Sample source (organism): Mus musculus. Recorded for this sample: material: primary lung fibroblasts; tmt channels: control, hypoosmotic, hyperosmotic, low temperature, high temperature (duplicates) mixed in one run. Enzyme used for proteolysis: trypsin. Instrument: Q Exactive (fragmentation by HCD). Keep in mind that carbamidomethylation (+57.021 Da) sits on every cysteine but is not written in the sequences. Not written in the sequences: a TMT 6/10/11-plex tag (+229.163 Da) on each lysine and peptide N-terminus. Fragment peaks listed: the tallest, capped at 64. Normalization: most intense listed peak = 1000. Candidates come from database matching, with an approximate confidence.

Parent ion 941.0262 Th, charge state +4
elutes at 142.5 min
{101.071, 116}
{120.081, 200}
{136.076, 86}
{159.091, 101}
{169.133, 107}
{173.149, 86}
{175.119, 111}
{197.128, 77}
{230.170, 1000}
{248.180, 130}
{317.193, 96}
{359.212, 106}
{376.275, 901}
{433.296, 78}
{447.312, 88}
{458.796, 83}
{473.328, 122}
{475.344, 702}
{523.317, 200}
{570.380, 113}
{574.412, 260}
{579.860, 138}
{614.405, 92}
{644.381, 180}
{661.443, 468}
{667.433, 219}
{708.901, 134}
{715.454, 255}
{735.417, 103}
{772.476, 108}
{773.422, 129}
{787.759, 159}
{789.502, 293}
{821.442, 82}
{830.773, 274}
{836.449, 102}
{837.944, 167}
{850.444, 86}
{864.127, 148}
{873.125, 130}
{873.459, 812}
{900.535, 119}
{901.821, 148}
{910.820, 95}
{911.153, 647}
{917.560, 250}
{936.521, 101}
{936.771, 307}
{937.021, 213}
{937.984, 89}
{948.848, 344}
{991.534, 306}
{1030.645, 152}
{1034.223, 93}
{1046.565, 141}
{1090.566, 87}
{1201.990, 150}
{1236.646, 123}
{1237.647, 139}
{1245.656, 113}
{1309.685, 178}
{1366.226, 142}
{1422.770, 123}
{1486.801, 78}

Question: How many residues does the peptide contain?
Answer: Length: 24 residues.

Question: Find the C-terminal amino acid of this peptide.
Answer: Lysine, written K.

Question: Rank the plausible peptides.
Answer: ESLKELEEEEAEKEEQLLQQSVVK (confidence 99%)

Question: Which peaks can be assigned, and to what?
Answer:
  101.07 imm Q
  230.17 whole tag
  359.21 b1
  376.28 y1
  458.80 b4++
  475.34 y2
  523.32 b5++
  574.41 y3
  579.86 b6++
  644.38 b7++
  661.44 y4
  708.90 b8++
  772.48 y5-NH3
  773.42 b9++
  787.76 b14+++
  789.50 y5
  830.77 b15+++
  837.94 b10++
  873.46 b11++
  900.54 y6-NH3
  911.15 b17+++
  917.56 y6
  936.52 parent-H2O++++
  936.77 parent-NH3++++
  937.02 parent-NH3++++ isotope
  937.98 b12++
  948.85 b18+++
  991.53 b19+++
  1030.65 y7
  1034.22 b20+++
  1236.65 b15-H2O++
  1245.66 b15++
  1309.69 b16++
  1366.23 b17++
  1422.77 b18++
  1486.80 b19++